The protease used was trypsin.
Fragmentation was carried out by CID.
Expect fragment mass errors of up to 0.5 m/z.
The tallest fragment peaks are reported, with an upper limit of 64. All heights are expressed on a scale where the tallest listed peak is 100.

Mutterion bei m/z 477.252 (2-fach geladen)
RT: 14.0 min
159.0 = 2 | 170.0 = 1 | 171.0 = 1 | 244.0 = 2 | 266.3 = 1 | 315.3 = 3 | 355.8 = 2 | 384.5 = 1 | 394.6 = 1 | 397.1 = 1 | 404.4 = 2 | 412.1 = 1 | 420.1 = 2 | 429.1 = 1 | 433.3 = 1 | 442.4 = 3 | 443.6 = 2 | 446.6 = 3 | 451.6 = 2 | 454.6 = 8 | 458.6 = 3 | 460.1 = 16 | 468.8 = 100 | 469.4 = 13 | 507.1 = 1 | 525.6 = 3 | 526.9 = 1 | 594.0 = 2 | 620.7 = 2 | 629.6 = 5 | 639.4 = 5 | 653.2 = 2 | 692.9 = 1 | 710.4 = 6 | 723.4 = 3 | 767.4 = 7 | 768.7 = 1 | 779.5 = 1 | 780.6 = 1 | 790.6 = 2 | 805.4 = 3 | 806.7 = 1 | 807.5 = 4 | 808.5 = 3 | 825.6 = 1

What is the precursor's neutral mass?
952.489 Da, calculated as (m/z − 1.00728) × 2.

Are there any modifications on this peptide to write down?
No, there is none to report.

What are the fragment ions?
454.6,y4
525.6,y5
639.4,y6
710.4,y7
767.4,y8
244.0,b2
315.3,b3
807.5,b8
790.6,b8-17

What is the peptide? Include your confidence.
WGANAGLHK
Confidence: 99%